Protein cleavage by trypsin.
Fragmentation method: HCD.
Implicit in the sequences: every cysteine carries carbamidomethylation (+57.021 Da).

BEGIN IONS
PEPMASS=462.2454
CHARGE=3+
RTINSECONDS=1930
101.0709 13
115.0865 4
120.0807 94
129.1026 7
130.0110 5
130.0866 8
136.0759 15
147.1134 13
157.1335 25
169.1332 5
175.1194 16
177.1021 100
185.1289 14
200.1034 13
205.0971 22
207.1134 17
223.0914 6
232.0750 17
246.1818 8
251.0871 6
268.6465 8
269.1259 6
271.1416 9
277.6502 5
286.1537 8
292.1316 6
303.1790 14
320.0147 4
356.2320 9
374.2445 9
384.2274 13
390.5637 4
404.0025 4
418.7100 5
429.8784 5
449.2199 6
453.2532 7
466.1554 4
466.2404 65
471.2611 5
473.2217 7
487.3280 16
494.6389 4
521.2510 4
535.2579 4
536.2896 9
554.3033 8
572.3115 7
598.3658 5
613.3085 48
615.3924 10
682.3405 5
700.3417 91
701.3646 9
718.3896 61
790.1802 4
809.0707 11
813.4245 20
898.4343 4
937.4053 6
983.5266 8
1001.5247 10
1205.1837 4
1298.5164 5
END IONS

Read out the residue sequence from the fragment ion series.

Charge 3+ and m/z 462.2454 put the neutral mass of the precursor at 1383.714 Da.

y series, C-terminal end first, starting from the mass of water plus a proton (19.018):
y1 175.1194: +156.1016 = R
y2 303.1790: +128.0596 = Q
y3 466.2404: +163.0614 = Y
y4 613.3085: +147.0681 = F
y5 700.3417: +87.0332 = S
y6 813.4245: +113.0828 = L/I
What remains between the final y ion and the whole peptide (MH+)? 571.30 = an unread stretch

b series | from N-terminus | start H+ (1.007):
b2 185.1289: +184.1216 = a gap, perhaps A + L/I
b4 384.2274: +199.0985 = a gap, perhaps A + Q
b5 471.2611: +87.0337 = S
b6 572.3115: +101.0504 = T

Putting the steps together: <184.1216><199.0985>STLSFYQR. This is not a full sequence. L is written for L/I.

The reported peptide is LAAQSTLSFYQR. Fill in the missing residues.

184.1216 Da is LA, whose residues add up to 184.121.
199.0985 Da is AQ, whose residues add up to 199.096.
The whole peptide comes to 1383.715 Da, against 1383.714 measured.

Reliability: high, 99%
Annotated peaks: Q immonium (101.07); F immonium (120.08); Y immonium (136.08); a2 (157.13); y1 (175.12); b2 (185.13); int. AQ (200.10); int. AAQ (271.14); y2-NH3 (286.15); int. YQ (292.13); y2 (303.18); a4 (356.23); b4 (384.23); y3-NH3 (449.22); b5-H2O (453.25); y3 (466.24); b5 (471.26); b6-H2O (554.30); b6 (572.31); y4 (613.31); y5-H2O (682.34); y5 (700.34); y6 (813.42); y8 (1001.52)